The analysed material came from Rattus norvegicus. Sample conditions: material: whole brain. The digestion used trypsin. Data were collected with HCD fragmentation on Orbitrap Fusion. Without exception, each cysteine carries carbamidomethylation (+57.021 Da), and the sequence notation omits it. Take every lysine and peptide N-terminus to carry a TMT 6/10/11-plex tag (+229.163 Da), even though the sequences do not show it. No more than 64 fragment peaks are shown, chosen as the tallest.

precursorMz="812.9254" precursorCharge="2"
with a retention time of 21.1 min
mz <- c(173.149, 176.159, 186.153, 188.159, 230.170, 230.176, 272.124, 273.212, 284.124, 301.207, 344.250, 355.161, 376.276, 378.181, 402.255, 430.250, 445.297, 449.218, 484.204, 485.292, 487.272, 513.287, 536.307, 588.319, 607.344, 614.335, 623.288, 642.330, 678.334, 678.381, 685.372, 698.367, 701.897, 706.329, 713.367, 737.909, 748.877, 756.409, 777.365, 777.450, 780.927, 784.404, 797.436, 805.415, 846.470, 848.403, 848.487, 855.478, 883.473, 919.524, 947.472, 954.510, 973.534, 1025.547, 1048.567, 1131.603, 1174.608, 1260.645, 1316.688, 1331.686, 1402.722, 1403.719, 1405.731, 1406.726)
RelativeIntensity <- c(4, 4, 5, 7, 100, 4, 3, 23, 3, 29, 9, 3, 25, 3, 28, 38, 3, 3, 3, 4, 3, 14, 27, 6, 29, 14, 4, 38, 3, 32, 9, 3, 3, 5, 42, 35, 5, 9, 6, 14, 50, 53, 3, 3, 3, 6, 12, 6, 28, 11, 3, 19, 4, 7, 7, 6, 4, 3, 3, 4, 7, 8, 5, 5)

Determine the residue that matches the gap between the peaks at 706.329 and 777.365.
They sit 71.036 apart, and that matches alanine (A) (residue mass 71.037).

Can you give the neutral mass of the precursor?
1623.836 Da; that is (m/z − 1.00728) times 2.

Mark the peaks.
y1 +K (376.276) | y2 +C (536.307) | y3 +A (607.344) | y4 +A (678.381) | y5 +V (777.450) | y6 +A (848.487) | y7 +A (919.524) | y8 +E (1048.567) | b1 +A (301.207) | b2 +E (430.250) | b4 +M(+15.99)E (706.329) | b5 +A (777.365) | b6 +A (848.403) | b7 +V (947.472) | y9-CH4SO (1131.603) | y10-CH4SO (1260.645) | b3-CH4SO (513.287) | b4-CH4SO (642.330) | b5-CH4SO (713.367) | b6-CH4SO (784.404) | b7-CH4SO (883.473) | b8-CH4SO (954.510) | b9-CH4SO (1025.547) | a1 (273.212) | a2 (402.255) | a4 (678.334) | precursor-CH4SO++ (780.927) | internal EAA (272.124) | intact tag (230.170)

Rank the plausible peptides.
AEM(+15.99)EAAVAACK
Confidence in the match: 99%

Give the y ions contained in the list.
y1, y2, y3, y4, y5, y6, y7 and y8.

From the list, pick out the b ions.
b1, b2, b4, b5, b6 and b7.

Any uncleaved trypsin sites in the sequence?
No missed sites.

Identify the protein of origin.
Methylmalonate-semialdehyde/malonate-semialdehyde dehydrogenase [acylating], mitochondrial (Aldh6a1, Q02253), residues 77 to 87.